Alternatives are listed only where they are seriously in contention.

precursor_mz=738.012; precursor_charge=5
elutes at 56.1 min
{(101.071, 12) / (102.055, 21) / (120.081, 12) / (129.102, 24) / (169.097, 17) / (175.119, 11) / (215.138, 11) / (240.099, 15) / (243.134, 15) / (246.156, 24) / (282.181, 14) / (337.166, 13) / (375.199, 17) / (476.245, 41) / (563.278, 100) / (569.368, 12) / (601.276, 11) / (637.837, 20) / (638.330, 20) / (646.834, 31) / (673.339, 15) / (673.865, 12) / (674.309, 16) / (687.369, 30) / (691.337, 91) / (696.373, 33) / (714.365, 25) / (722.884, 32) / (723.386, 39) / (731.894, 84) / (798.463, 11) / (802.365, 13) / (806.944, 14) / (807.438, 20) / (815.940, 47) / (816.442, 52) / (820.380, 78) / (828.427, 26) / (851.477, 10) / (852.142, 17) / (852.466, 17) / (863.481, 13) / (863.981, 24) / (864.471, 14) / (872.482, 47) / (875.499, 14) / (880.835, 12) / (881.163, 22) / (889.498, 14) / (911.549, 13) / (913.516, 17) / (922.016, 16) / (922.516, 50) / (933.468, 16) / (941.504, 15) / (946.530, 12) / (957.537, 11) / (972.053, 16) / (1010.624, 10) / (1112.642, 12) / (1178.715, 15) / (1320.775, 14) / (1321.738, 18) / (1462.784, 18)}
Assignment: QKARPYLFSNSVAPAIVAASIKVLDLLEQSTEAR
Confidence: secure, 99%
PTMs: none | Molecular formula: C165H273N45O50 | Monoisotopic mass: 3685.0203 Da | Cleavages seen: 19 of 33 | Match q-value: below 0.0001 | Protein: 2-amino-3-ketobutyrate coenzyme A ligase (kbl, B2ULD3) | Location: 267-300 | Taxon: Akkermansia muciniphila | Order not fixed by the main ion series: Q1-S11, P14-A15, S20-K22, L24-D25
Assignments: 175.119 is y1, 246.156 is y2, 375.199 is y3, 476.245 is y4, 563.278 is y5, 691.337 is y6, 820.380 is y7, 933.468 is y8, 637.837 is y11++, 687.369 is y12++, 851.477 is y15++, 922.516 is y17++, 972.053 is y18++, 1112.642 is y21++, 646.834 is b11++, 696.373 is b12++, 1462.784 is b13, 731.894 is b13++, 815.940 is b15++, 872.482 is b16++, 922.016 is b17++, 957.537 is b18++, 880.835 is b25+++, 674.309 is y6-NH3, 337.166 is y6-H2O++, 802.365 is y7-H2O, 120.081 is b2-H2O++, 638.330 is b11-NH3++, 722.884 is b13-H2O++, 723.386 is b13-NH3++, 806.944 is b15-H2O++, 863.481 is b16-H2O++, 101.071 is a1, 169.097 is AP internal, 215.138 is LE-CO internal, 243.134 is LE internal, 282.181 is PAI internal, 102.055 is immonium E, 816.442 is b15++ M+1, 863.981 is b16-H2O++ M+1, 881.163 is b25+++ M+1

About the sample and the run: The analysed material came from Akkermansia muciniphila ATCC BAA-835. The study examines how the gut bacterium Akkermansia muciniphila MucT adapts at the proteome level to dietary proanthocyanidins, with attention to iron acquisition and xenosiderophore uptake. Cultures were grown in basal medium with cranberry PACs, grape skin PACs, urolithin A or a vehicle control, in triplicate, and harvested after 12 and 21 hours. Experimental condition: strain: MucT (ATCC BAA-835); material: cells; medium: basal medium; treatment: vehicle control; time: 21 h. The sample was digested using trypsin. Instrument and fragmentation method: Orbitrap Exploris 480, HCD.